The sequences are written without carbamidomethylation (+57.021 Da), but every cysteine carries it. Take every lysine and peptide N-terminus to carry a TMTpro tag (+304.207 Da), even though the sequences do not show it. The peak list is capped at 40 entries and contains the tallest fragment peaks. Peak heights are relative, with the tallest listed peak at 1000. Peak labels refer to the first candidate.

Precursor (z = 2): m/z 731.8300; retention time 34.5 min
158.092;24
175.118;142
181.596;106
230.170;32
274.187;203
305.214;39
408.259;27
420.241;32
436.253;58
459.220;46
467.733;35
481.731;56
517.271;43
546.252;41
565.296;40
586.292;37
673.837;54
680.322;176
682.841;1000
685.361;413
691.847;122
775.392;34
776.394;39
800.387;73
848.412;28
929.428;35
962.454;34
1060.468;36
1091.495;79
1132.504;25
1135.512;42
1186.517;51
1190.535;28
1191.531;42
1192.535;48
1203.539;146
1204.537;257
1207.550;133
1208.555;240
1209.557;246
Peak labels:
- y1 +R, 175.118
- y2 +V, 274.187
- y4 +NE, 517.271
- b1 +M, 436.253
- b2 +E, 565.296
- b3 +D, 680.322
- y1-NH3, 158.092
- y5-H3PO4, 586.292
- y6-H3PO4, 685.361
- y7-H3PO4, 800.387
- y8-H3PO4, 929.428
- b5-H3PO4, 848.412
- b6-H3PO4, 962.454
- b7-H3PO4, 1091.495
- a1, 408.259
- precursor-H3PO4++, 682.841
- cleaved tag, 305.214
Candidate peptides:
* MEDVS(ph)NEVR	very high, 99%
Modified residues: phosphorylation on S5
Chemical formula: C50[13C]7H97N14[15N]2O24PS
Theoretical neutral mass: 1461.6496 Da
Precursor error: -2.8 ppm
Cleavages seen: 6 of 8
Source protein: Versican core protein (Vcan, E9PYH0)
Protein positions: 2277-2285
Taxon: Mus musculus
Neutral mass: 1461.645 Da

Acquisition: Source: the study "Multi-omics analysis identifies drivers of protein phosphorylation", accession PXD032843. The sample analysed here came from Mus musculus. Recorded for this sample: strain: Collaborative Cross strains (mixed in multiplex); material: heart; treatment: fasted 6 hours; extract: Fe-NTA phosphopeptide enrichment; multiplexed samples: male and female mice of 58 Collaborative Cross strains plus pooled reference. Peptides were produced with trypsin as the protease. How were the ions fragmented? By HCD.